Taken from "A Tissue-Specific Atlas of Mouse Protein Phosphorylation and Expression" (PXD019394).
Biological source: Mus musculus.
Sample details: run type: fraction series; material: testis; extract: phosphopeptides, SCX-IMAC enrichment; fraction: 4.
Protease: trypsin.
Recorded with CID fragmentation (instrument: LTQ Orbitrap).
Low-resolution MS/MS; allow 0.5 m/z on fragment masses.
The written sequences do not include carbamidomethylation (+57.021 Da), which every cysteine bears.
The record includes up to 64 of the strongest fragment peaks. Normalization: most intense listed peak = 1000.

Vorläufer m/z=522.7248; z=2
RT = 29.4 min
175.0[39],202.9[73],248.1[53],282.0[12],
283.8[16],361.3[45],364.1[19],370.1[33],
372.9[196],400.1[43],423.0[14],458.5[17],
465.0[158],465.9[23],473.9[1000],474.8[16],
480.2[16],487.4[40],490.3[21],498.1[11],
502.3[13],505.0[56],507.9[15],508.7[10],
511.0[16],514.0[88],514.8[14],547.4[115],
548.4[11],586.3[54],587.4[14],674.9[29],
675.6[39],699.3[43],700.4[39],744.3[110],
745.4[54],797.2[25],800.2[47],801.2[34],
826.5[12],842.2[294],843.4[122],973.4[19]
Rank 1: AMS[+79.9663]QGEITK
How sure: 0.99
Mods: phosphorylation on S3; Elemental formula: C39H70N11O18PS; Precursor mass error: -0.8 ppm; Backbone bonds with an ion: 7 of 8; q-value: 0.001; Observed mass: 1043.435 Da; Order taken from the database: T8-K9
Annotation: {"175.0": "a2", "202.9": "b2", "248.1": "y2", "361.3": "y3", "370.1": "b3", "372.9": "y7-H3PO4 2+", "400.1": "b4-H3PO4", "473.9": "p-H3PO4 2+", "487.4": "y8 2+", "490.3": "y4", "514.0": "p-H2O 2+", "547.4": "y5", "548.4": "y5 iso1", "586.3": "b6-H3PO4", "587.4": "b6-H3PO4 iso1", "699.3": "b7-H3PO4", "744.3": "y7-H3PO4", "745.4": "y7-H3PO4 iso1", "797.2": "b7", "800.2": "b8-H3PO4", "842.2": "y7", "843.4": "y7 iso1"}